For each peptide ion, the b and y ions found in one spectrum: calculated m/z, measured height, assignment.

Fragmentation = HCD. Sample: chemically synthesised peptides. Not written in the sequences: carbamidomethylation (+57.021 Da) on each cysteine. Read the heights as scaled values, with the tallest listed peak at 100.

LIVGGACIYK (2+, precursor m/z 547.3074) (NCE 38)
147.113 -- 39 = y1
227.175 -- 65 = b2
310.176 -- 44 = y2
423.260 -- 23 = y3
583.291 -- 25 = y4
654.328 -- 8 = y5
711.349 -- 17 = y6
768.371 -- 91 = y7
867.439 -- 100 = y8
980.523 -- 6 = y9

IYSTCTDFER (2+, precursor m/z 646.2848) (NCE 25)
175.119 -- 3 = y1
277.155 -- 33 = b2
304.162 -- 1 = y2
364.187 -- 7 = b3
414.171 -- 3 = y6++
451.230 -- 4 = y3
464.695 -- 3 = y7++
508.211 -- 5 = y8++
566.257 -- 4 = y4
589.743 -- 10 = y9++
667.305 -- 10 = y5
827.335 -- 17 = y6
928.383 -- 19 = y7
1015.415 -- 100 = y8
1178.478 -- 13 = y9

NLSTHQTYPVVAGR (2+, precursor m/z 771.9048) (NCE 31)
175.119 -- 9 = y1
228.134 -- 30 = b2
232.140 -- 10 = y2
303.178 -- 25 = y3
315.166 -- 6 = b3
402.246 -- 14 = y4
473.225 -- 1 = b8++
495.772 -- 2 = y9++
501.314 -- 3 = y5
521.751 -- 2 = b9++
553.273 -- 25 = b5
564.301 -- 67 = y10++
598.367 -- 72 = y6
614.825 -- 23 = y11++
658.341 -- 54 = y12++
681.331 -- 26 = b6
714.883 -- 13 = y13++
761.430 -- 48 = y7
782.379 -- 14 = b7
862.478 -- 100 = y8
945.442 -- 17 = b8
990.537 -- 93 = y9
1042.495 -- 2 = b9
1127.596 -- 43 = y10
1141.564 -- 6 = b10
1228.643 -- 20 = y11
1240.632 -- 8 = b11
1311.669 -- 2 = b12
1315.675 -- 20 = y12

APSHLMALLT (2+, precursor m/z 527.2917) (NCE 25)
120.066 -- 28 = y1
233.150 -- 26 = y2
354.679 -- 2 = b7++
393.188 -- 1 = b4
411.221 -- 24 = b8++
467.763 -- 16 = b9++
506.272 -- 3 = b5
637.313 -- 8 = b6
708.350 -- 18 = b7
821.434 -- 100 = b8
934.518 -- 33 = b9

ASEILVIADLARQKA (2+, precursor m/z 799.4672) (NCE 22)
218.150 -- 15 = y2
288.119 -- 19 = b3
346.208 -- 18 = y3
401.203 -- 47 = b4
502.310 -- 22 = y4
514.287 -- 66 = b5
573.347 -- 22 = y5
599.369 -- 30 = y11++
613.356 -- 93 = b6
626.867 -- 10 = b12++
655.911 -- 16 = y12++
686.431 -- 62 = y6
690.896 -- 8 = b13++
720.433 -- 16 = y13++
726.440 -- 52 = b7
754.943 -- 61 = b14++
763.949 -- 38 = y14++
797.477 -- 26 = b8
801.458 -- 53 = y7
872.495 -- 69 = y8
912.504 -- 31 = b9
985.579 -- 100 = y9
1025.588 -- 15 = b10
1084.647 -- 71 = y10
1096.625 -- 13 = b11
1252.726 -- 24 = b12
1380.785 -- 24 = b13

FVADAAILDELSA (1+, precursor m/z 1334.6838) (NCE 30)
247.144 -- 13 = b2
318.181 -- 11 = b3
433.208 -- 34 = b4
504.245 -- 33 = b5
575.282 -- 100 = b6
688.366 -- 63 = b7
801.451 -- 9 = b8
916.477 -- 13 = b9
1045.520 -- 14 = b10

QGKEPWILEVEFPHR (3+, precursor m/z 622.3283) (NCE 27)
175.119 -- 22 = y1
205.119 -- 5 = y3++
278.653 -- 3 = y4++
363.682 -- 10 = b6++
392.709 -- 15 = y6++
409.231 -- 58 = y3
420.224 -- 28 = b7++
443.225 -- 5 = b4
457.230 -- 4 = y7++
476.766 -- 18 = b8++
513.772 -- 30 = y8++
541.287 -- 43 = b9++
556.299 -- 70 = y4
570.314 -- 5 = y9++
590.822 -- 10 = b10++
655.343 -- 15 = b11++
685.342 -- 100 = y5
711.880 -- 9 = y11++
726.357 -- 30 = b6
784.410 -- 86 = y6
839.441 -- 33 = b7
840.449 -- 21 = y13++
913.453 -- 96 = y7
952.525 -- 10 = b8
1026.537 -- 65 = y8
1081.568 -- 9 = b9

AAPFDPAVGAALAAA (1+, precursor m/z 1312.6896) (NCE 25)
502.230 -- 3 = b5
599.282 -- 2 = b6
643.377 -- 8 = y8
670.320 -- 5 = b7
769.388 -- 58 = b8
811.467 -- 52 = y10
826.409 -- 11 = b9
897.446 -- 34 = b10
926.494 -- 5 = y11
968.484 -- 3 = b11
1081.568 -- 84 = b12
1152.605 -- 94 = b13
1170.615 -- 52 = y13
1223.642 -- 100 = b14

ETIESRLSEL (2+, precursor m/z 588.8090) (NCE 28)
132.102 -- 34 = y1
231.098 -- 30 = b2
261.145 -- 5 = y2
344.182 -- 28 = b3
348.177 -- 4 = y3
461.261 -- 2 = y4
473.224 -- 2 = b4
473.764 -- 10 = y8++
617.362 -- 12 = y5
704.394 -- 66 = y6
716.357 -- 4 = b6
829.441 -- 6 = b7
833.436 -- 100 = y7
916.473 -- 11 = b8
946.520 -- 51 = y8
1045.516 -- 10 = b9
1047.568 -- 6 = y9

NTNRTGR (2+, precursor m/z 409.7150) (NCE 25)
175.119 -- 100 = y1
216.098 -- 83 = b2
232.140 -- 26 = y2
302.170 -- 24 = y5++
333.188 -- 73 = y3
352.694 -- 52 = y6++
486.242 -- 41 = b4
587.290 -- 39 = b5
603.332 -- 9 = y5
644.311 -- 85 = b6

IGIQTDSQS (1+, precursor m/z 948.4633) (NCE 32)
171.113 -- 55 = b2
234.108 -- 21 = y2
284.197 -- 59 = b3
321.140 -- 34 = y3
412.255 -- 100 = b4
513.303 -- 23 = b5
537.215 -- 24 = y5
628.330 -- 76 = b6
665.274 -- 23 = y6
843.421 -- 24 = b8

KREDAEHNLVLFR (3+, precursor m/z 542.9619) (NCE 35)
175.119 -- 63 = y1
285.203 -- 3 = b2
322.187 -- 18 = y2
365.180 -- 4 = b6++
414.246 -- 3 = b3
433.709 -- 95 = b7++
435.271 -- 62 = y3
449.767 -- 27 = y7++
490.731 -- 100 = b8++
529.273 -- 28 = b4
534.340 -- 87 = y4
547.273 -- 37 = b9++
549.806 -- 7 = y9++
596.807 -- 9 = b10++
600.310 -- 8 = b5
647.424 -- 73 = y5
653.349 -- 4 = b11++
729.353 -- 66 = b6
749.892 -- 4 = y12++
761.467 -- 88 = y6
866.411 -- 9 = b7
898.526 -- 6 = y7

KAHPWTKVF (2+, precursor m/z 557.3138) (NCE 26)
166.086 -- 13 = y1
200.139 -- 8 = b2
265.155 -- 16 = y2
337.198 -- 33 = b3
393.250 -- 3 = y3
425.240 -- 21 = b7++
457.748 -- 17 = y7++
474.774 -- 100 = b8++
493.266 -- 5 = y8++
494.297 -- 3 = y4
620.330 -- 4 = b5
680.377 -- 3 = y5
721.378 -- 5 = b6
777.429 -- 28 = y6
849.473 -- 18 = b7
914.488 -- 5 = y7
948.541 -- 2 = b8
985.525 -- 3 = y8

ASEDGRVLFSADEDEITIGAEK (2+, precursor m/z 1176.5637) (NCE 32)
147.113 -- 22 = y1
276.155 -- 16 = y2
347.193 -- 16 = y3
404.214 -- 100 = y4
517.298 -- 35 = y5
618.346 -- 41 = y6
811.352 -- 18 = b15++
828.421 -- 20 = b8
860.472 -- 15 = y8
918.418 -- 18 = b17++
975.499 -- 91 = y9
1062.521 -- 14 = b10
1104.542 -- 14 = y10
1248.585 -- 48 = b12
1377.628 -- 16 = b13
1492.655 -- 38 = b14
1621.698 -- 55 = b15
1734.782 -- 18 = b16
1948.913 -- 13 = b18